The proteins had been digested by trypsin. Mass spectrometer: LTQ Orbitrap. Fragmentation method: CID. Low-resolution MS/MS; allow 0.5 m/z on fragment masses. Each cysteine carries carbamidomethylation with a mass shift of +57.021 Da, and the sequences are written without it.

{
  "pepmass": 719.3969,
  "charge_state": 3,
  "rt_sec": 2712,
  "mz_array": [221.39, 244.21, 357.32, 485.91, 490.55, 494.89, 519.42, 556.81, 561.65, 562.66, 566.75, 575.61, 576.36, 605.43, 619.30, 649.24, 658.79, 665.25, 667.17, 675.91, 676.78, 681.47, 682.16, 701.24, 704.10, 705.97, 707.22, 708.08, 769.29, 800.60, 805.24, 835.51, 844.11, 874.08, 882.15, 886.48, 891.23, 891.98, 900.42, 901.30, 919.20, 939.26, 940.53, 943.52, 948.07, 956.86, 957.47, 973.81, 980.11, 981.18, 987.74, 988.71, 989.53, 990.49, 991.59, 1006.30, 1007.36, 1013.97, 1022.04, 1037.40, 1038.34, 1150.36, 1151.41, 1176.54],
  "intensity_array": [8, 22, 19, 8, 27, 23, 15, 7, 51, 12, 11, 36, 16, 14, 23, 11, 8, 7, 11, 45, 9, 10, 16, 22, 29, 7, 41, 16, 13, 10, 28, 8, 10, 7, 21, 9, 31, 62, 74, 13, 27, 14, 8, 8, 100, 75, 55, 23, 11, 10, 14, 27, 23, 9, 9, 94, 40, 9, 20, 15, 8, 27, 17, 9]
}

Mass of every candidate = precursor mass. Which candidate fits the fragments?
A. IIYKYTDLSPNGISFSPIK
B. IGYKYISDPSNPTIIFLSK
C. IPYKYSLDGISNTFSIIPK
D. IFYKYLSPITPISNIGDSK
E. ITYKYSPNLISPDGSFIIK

The answer is C.

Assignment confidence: 0.99
Interpreted peaks: b_17-H2O 2+ 948.07 | y_9 1006.30 | b_17 2+ 956.86 | b_16 2+ 900.42 | y_16 2+ 891.98 | y_9 13C 1007.36 | b_10 2+ 575.61 | y_6 704.10 | y_7 805.24 | b_8 2+ 490.55 | b_10 1150.36 | y_8 919.20 | y_17 2+ 973.81 | b_11 2+ 619.30 | y_18 2+ 1022.04 | b_10 13C 1151.41 | b_9 2+ 519.42 | b_9 1037.40 | y_17 3+ 649.24 | b_10-H2O 2+ 566.75 | b_12-H2O 2+ 667.17 | b_8 980.11 | b_15 2+ 844.11 | b_14 2+ 800.60 | y_11 1176.54 | b_9 13C 1038.34 | b_5 665.25